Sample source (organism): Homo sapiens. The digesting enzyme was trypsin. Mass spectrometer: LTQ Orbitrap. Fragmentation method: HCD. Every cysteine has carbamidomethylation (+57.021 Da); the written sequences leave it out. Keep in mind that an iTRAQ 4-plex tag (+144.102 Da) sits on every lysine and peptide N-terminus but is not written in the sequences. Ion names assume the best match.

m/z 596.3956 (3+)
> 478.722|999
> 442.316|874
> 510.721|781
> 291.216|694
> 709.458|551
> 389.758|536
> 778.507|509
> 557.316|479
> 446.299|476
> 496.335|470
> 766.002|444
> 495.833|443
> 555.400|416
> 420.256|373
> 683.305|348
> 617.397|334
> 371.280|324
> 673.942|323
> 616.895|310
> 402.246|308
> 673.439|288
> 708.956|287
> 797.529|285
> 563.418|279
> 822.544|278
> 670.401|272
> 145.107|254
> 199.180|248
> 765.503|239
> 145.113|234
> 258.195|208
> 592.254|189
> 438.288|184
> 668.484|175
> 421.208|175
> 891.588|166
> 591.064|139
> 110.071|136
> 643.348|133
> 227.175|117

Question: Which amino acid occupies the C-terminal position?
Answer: Lysine, i.e. K.

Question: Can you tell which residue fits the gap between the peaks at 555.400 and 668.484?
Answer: The spacing of 113.084 matches leucine or isoleucine (L/I), whose residue mass is 113.084.

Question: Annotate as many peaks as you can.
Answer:
  291.216 y1
  563.418 y2
  778.507 y4
  389.758 y4^2
  891.588 y5
  446.299 y5^2
  495.833 y6^2
  616.895 y8^2
  673.439 y9^2
  708.956 y10^2
  765.503 y11^2
  258.195 b1
  371.280 b2
  442.316 b3
  555.400 b4
  668.484 b5
  797.529 b6
  199.180 LL-28 internal
  227.175 LL internal
  496.335 y6^2 isotope
  617.397 y8^2 isotope
  673.942 y9^2 isotope

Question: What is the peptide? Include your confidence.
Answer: LIALLEVLSQKK, confident, 99%